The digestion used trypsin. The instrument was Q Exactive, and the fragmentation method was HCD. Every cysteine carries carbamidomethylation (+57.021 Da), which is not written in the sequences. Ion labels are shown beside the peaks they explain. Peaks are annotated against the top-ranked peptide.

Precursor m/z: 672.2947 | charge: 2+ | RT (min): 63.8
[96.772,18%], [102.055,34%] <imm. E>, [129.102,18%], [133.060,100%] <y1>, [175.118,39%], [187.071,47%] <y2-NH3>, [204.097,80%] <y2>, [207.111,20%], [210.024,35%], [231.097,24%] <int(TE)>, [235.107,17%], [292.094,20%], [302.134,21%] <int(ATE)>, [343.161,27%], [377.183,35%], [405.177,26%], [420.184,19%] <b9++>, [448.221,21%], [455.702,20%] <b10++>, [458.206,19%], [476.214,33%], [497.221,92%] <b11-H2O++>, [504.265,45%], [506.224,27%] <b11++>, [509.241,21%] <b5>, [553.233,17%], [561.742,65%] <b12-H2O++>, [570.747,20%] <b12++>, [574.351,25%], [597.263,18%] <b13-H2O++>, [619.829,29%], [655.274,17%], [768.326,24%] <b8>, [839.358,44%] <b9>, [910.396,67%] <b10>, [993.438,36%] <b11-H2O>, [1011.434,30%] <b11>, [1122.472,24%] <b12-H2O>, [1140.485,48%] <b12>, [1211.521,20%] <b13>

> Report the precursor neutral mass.
1342.575 Da, obtained as 2 × (m/z − 1.00728).

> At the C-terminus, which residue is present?
N, asparagine.

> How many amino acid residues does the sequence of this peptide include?
14 amino acid residues.

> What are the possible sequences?
SNHGLSGDAATEAN (confidence 0.99)